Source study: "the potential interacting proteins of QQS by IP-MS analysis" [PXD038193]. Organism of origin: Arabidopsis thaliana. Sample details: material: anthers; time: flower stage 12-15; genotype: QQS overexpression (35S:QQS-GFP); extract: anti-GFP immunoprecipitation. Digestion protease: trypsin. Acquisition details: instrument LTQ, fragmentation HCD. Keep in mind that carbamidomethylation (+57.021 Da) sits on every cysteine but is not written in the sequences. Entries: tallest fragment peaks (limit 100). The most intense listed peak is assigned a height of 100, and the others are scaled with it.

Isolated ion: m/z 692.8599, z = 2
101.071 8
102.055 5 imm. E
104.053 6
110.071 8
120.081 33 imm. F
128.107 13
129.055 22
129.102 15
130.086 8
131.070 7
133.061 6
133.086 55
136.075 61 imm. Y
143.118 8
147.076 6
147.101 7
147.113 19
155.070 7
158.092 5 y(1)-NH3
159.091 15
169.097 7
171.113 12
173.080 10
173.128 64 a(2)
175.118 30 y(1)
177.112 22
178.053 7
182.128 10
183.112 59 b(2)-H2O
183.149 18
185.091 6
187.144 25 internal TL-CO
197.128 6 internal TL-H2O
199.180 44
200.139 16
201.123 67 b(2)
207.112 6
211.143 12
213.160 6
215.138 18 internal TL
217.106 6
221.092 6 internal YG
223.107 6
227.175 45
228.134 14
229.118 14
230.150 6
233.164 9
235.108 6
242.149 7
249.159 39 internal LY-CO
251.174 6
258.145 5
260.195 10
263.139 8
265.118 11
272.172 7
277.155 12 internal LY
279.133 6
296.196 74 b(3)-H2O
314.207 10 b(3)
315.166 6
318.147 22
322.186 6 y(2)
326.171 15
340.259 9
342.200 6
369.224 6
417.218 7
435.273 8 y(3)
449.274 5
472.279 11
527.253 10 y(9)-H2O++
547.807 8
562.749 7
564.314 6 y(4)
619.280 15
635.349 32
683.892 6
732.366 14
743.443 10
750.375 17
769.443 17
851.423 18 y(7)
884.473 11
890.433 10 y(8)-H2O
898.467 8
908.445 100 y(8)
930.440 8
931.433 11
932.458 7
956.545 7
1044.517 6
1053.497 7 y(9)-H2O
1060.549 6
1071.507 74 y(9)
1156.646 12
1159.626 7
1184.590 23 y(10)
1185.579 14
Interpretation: VTLYGTDAEIFR (very strong, 99%)
Modifications: none
Chemical formula: C63H97N15O20
Error: +1.3 ppm
Bond coverage: 8 of 11
Protein match: DNA repair RAD52-like protein 1, mitochondrial (RAD52-1, Q9FVV7)
Residues: 121-132